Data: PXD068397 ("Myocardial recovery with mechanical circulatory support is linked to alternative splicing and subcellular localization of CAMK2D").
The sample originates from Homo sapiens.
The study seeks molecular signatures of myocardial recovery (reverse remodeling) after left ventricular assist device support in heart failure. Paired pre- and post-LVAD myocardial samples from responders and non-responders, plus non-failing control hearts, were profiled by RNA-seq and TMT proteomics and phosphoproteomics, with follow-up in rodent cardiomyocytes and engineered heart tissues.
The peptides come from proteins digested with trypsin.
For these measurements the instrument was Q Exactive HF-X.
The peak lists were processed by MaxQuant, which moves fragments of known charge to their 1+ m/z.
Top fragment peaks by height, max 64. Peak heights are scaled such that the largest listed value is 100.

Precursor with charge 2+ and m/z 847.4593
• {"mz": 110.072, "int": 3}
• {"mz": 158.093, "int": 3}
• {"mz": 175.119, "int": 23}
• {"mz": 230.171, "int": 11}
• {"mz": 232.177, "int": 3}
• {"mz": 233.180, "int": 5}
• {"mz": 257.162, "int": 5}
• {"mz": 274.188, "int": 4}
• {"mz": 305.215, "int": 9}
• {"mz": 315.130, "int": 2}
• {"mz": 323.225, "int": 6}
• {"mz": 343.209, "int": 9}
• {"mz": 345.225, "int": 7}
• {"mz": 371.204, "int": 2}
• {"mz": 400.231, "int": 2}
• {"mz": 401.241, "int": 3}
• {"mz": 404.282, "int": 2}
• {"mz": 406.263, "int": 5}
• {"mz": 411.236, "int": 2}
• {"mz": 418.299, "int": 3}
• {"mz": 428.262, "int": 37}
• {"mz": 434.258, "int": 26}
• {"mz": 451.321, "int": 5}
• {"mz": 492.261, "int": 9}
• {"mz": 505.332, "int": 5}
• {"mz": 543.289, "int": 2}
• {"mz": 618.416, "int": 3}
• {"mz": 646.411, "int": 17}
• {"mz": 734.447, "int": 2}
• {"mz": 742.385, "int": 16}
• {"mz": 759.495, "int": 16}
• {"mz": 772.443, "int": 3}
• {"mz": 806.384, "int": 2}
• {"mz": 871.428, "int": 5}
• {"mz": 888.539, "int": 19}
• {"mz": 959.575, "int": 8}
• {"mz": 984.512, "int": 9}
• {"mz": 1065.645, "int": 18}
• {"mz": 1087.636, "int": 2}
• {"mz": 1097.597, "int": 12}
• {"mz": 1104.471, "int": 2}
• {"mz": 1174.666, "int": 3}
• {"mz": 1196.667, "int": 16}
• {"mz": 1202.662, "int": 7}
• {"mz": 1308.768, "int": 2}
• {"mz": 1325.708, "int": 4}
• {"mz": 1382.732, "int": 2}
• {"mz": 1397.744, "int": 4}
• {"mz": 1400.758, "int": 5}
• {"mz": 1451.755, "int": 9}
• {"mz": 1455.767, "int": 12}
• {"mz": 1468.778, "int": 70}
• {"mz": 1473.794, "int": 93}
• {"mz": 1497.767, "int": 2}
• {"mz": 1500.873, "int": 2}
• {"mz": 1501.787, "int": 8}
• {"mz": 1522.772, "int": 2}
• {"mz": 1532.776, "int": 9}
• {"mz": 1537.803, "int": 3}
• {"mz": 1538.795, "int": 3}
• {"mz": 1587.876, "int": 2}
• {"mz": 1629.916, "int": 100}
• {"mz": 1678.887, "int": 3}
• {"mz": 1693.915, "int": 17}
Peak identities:
y(1)-NH3: 158.09
y(1): 175.12
y(2)-NH3: 257.16
y(2): 274.19
cleaved tag: 305.22
internal AQD: 315.13
y(3): 345.23
a(1): 406.26
y(4)-CH4SO: 428.26
b(1): 434.26
y(4): 492.26
a(2): 505.33
y(5)-CH4SO: 543.29
a(3): 618.42
b(3): 646.41
y(7)-CH4SO: 742.39
b(4): 759.50
y(7): 806.38
y(8)-CH4SO: 871.43
b(5): 888.54
b(6): 959.58
y(9)-CH4SO: 984.51
b(7): 1087.64
y(10)-CH4SO: 1097.60
a(8): 1174.67
y(11)-CH4SO: 1196.67
b(8): 1202.66
b(11)-H2O: 1501.79
prec: 1693.92
Best match: [+304.2071]-EVLLEAQDM[+15.9949]AVR [very strong]
Modified residues: a TMTpro tag on the N-terminus and oxidation on M9; Error: -0.0 ppm; Explained intensity: 42%; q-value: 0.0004; Residues whose order the peaks leave open: V2-L3